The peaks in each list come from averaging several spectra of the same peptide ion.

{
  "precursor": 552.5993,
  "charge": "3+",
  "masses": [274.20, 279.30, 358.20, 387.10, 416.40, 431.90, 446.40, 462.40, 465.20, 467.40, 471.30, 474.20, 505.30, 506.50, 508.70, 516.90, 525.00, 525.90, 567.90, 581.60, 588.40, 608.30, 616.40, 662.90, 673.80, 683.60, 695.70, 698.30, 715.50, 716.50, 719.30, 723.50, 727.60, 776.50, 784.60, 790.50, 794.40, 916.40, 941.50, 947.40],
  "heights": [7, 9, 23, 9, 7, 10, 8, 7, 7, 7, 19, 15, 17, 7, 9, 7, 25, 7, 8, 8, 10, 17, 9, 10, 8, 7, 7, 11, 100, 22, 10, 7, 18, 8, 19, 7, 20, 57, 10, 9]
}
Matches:
- TTEYIDAM(ox)PIAASEK (0.99)
Formula: C71H114N16O27S
Calculated monoisotopic mass: 1654.7760 Da
Bond coverage: 8 of 14
From protein: Glucans biosynthesis glucosyltransferase H (mdoH, P62517)
Protein positions: 4-18
Organism: Escherichia coli
Order taken from the database: P9-I10, A11-K15
Labelled peaks: 505.30 (y5); 715.50 (y7); 358.20 (y7++); 431.90 (y8++); 467.40 (y9++); 525.00 (y10++); 581.60 (y11++); 662.90 (y12++); 727.60 (y13++); 608.30 (b5); 723.50 (b6); 794.40 (b7); 941.50 (b8); 471.30 (b8++); 416.40 (y4-H2O); 916.40 (y9-NH3); 462.40 (b8-H2O++); 716.50 (y7 M+1)

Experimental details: The sample under study is from Escherichia coli. Frag. method: CID. Fragment masses are of low resolution, good to about 0.5 m/z.